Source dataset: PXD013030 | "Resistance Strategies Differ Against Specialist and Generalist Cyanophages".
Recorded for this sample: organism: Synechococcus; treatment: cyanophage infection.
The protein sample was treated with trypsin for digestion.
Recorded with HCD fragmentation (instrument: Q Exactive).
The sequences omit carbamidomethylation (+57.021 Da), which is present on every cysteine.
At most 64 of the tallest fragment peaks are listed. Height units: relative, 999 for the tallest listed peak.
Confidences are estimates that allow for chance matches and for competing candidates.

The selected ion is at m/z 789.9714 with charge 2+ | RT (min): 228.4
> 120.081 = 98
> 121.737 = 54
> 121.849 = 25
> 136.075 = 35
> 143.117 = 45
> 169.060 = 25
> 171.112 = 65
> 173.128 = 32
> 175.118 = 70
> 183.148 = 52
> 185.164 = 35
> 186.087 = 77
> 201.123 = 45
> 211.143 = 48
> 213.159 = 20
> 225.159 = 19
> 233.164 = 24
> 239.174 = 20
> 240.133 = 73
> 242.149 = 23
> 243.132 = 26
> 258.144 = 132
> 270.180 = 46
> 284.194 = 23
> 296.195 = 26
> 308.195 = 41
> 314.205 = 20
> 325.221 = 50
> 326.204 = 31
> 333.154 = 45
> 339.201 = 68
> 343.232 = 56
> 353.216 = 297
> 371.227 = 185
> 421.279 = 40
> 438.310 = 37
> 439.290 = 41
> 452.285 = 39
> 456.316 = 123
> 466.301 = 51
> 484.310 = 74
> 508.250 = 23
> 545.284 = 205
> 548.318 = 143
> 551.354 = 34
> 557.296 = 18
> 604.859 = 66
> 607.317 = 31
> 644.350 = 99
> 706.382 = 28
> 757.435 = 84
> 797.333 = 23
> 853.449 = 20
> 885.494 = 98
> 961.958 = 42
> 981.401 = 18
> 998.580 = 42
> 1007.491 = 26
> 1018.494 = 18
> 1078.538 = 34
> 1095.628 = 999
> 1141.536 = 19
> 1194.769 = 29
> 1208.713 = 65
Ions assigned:
  175.12 y1
  545.28 y4
  644.35 y5
  757.44 y6
  885.49 y7
  998.58 y8
  1095.63 y9
  548.32 y9++
  1208.71 y10
  604.86 y10++
  171.11 b2
  258.14 b3
  371.23 b4
  484.31 b5
  240.13 b3-H2O
  353.22 b4-H2O
  466.30 b5-H2O
  143.12 a2
  343.23 a4
  456.32 a5
  173.13 internal LS-CO
  183.15 internal LP-CO
  185.16 internal IV-CO
  201.12 internal LS
  211.14 internal LP
  213.16 internal IV
  242.15 internal IQ
  296.20 internal LSL-H2O
  314.21 internal LSL
  339.20 internal PIQ
  452.29 internal LPIQ
  551.35 internal PIQIV
Interpretation: GLSLLPIQIVPLCR [99%]
Modified residues: only the fixed ones
Theoretical neutral mass: 1577.9327 Da
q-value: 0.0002
Order not fixed by the main ion series: G1-L2, P11-C13